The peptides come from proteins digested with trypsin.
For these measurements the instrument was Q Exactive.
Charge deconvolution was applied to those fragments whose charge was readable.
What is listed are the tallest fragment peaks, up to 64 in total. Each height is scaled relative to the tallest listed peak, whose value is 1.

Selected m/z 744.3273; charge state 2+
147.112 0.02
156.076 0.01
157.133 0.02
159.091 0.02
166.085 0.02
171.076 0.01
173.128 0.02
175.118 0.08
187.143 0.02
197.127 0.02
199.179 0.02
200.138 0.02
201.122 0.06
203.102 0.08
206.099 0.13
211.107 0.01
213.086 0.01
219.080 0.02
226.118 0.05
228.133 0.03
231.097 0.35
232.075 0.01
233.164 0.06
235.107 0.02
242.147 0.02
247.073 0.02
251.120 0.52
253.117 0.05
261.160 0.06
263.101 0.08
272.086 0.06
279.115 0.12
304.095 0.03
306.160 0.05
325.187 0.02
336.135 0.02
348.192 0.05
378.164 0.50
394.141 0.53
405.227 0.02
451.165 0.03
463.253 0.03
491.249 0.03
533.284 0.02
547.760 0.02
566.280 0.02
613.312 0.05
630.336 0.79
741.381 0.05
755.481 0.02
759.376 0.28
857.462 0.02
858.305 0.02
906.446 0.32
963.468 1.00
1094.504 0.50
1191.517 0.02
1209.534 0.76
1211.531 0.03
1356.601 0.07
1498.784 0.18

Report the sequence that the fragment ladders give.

The precursor has m/z 744.3273 and charge 2+, which gives a neutral mass of 1486.640 Da.

Stepping through the y ions from the C-terminus, beginning from water plus a proton (19.018):
y1 175.118: +156.100 = R
y2 306.160: +131.042 = M
y3 405.227: +99.067 = V
y4 533.284: +128.057 = Q
y5 630.336: +97.052 = P
y6 759.376: +129.040 = E
y7 906.446: +147.070 = F
y8 963.468: +57.022 = G
y9 1094.504: +131.036 = M
y10 1209.534: +115.030 = D
y11 1356.601: +147.067 = F
Spacing between the final y ion and MH+: 131.05 = M

b series, read from the N-terminus, beginning at a proton (1.007):
b2 279.115: +278.108 = a gap (could be D + Y, or F + M, in either order)
b3 394.141: +115.026 = D
b ion 858.305: +464.164 = a gap, not read here

It matches MFDMGFEPQVMR, which is 1486.641 Da by calculation.

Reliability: very high, 99%
Fragment annotation: 175.118 is y1 | 306.160 is y2 | 405.227 is y3 | 533.284 is y4 | 630.336 is y5 | 759.376 is y6 | 906.446 is y7 | 963.468 is y8 | 1094.504 is y9 | 547.760 is y9^2 | 1209.534 is y10 | 1356.601 is y11 | 279.115 is b2 | 394.141 is b3 | 858.305 is b7 | 613.312 is y5-NH3 | 1191.517 is y10-H2O | 251.120 is a2 | 200.138 is QV-CO internal | 219.080 is DM-CO internal | 226.118 is PQ internal | 228.133 is QV internal | 235.107 is FD-CO internal | 247.073 is DM internal | 263.101 is FD internal | 304.095 is DMG internal | 325.187 is PQV internal | 336.135 is MGF internal | 451.165 is FDMG internal